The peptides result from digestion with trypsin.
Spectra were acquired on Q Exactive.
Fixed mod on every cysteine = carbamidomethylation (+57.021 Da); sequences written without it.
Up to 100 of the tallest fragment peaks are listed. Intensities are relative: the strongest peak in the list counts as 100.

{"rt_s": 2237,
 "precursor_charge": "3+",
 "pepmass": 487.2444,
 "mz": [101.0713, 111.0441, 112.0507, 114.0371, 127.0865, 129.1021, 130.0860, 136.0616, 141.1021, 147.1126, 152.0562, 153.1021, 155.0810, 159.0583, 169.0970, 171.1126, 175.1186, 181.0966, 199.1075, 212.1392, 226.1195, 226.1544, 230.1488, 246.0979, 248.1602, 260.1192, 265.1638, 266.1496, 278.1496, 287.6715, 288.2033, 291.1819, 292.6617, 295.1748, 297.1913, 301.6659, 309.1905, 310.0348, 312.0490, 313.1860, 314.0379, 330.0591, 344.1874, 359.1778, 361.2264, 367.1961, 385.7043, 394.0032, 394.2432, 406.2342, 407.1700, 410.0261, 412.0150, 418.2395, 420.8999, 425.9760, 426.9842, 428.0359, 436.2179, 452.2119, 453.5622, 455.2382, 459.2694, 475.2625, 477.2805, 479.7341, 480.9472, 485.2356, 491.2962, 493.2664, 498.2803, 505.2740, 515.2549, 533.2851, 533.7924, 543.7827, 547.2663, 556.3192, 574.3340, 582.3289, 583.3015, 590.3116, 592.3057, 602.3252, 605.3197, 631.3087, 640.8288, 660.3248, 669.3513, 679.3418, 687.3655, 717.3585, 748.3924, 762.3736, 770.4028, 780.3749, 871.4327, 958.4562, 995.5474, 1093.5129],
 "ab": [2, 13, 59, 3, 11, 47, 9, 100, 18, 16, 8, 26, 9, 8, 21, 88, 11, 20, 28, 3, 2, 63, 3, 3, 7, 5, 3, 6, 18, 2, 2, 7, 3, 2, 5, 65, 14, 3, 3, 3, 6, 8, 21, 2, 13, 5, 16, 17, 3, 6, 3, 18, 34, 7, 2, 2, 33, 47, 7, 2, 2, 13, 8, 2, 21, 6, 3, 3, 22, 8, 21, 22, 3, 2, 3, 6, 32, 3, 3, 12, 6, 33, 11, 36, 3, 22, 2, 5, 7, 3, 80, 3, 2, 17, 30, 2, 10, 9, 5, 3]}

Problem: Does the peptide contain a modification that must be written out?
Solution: Yes. Present: phosphorylation on T7.

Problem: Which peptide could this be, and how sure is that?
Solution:
1) TPPAPKT(+79.97)PPSSATK - confident

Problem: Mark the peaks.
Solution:
- 129.1021: y(1)-H2O
- 130.0860: y(1)-NH3
- 147.1126: y(1)
- 171.1126: a(2)
- 181.0966: b(2)-H2O
- 199.1075: b(2)
- 230.1488: y(2)-H2O
- 248.1602: y(2)
- 266.1496: int(PPA)
- 278.1496: b(3)-H2O
- 287.6715: b(6)-H2O^2+
- 297.1913: int(APK)
- 344.1874: y(7)^2+
- 367.1961: b(4)
- 385.7043: y(8)-H3PO4^2+
- 394.2432: int(PAPK)
- 406.2342: y(4)
- 407.1700: int(PKT(+79.97))
- 453.5622: y(13)^3+
- 491.2962: int(PPAPK)
- 493.2664: y(5)
- 498.2803: y(10)-H3PO4^2+
- 533.7924: y(11)-H3PO4^2+
- 547.2663: y(10)^2+
- 574.3340: b(6)-H2O
- 582.3289: y(12)-H3PO4^2+
- 590.3116: y(6)
- 631.3087: y(12)^2+
- 669.3513: y(7)-H2O
- 687.3655: y(7)
- 770.4028: y(8)-H3PO4
- 995.5474: y(10)-H3PO4
- 1093.5129: y(10)